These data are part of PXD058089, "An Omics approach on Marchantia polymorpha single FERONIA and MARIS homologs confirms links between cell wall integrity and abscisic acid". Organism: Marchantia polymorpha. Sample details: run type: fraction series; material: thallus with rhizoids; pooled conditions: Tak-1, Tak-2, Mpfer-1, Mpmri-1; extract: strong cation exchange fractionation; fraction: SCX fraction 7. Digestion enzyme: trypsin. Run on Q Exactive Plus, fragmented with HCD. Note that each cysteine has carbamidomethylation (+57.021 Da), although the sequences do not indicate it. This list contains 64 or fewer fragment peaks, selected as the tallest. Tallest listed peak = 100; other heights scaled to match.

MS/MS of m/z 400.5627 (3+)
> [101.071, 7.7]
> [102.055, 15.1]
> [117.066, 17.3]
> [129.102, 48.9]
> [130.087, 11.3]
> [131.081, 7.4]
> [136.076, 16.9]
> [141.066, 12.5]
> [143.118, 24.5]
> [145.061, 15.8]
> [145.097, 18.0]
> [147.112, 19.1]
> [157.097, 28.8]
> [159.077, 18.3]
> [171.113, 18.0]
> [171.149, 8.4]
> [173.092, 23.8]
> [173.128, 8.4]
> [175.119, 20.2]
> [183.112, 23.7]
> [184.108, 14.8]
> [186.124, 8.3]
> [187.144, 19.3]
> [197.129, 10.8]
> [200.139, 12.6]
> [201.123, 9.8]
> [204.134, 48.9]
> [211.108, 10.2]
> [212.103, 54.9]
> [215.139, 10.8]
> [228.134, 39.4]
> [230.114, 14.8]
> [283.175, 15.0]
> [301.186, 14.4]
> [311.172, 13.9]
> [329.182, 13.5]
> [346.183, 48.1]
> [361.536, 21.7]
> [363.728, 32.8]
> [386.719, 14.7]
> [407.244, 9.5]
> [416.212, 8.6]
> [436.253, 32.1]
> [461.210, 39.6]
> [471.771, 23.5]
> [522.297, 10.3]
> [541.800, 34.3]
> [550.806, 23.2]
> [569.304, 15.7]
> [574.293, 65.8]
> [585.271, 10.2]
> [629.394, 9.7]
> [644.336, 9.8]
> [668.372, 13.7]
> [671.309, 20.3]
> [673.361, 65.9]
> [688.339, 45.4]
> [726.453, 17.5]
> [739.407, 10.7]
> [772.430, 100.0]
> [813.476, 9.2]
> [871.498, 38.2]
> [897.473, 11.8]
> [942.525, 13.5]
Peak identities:
y1 147.112
y2 204.134
y4 416.212
y6 673.361
y7 772.430
y7 2+ 386.719
y8 871.498
y8 2+ 436.253
y9 2+ 471.771
y10 2+ 522.297
y11 2+ 550.806
b2 157.097
b4 329.182
y1-NH3 130.087
y2-H2O 186.124
y11-H2O 2+ 541.800
b4-H2O 311.172
a2 129.102
a4 301.186
internal GTA-H2O 212.103
internal GTA 230.114
Peptide call: VGTAVVTRPDGK 0.99
Elemental formula: C51H90N16O17 | Theoretical neutral mass: 1198.6670 Da | Mass error: -0.6 ppm | Intensity explained: 44% | Cleavages seen: 9 of 11 | Measured neutral mass: 1198.666 Da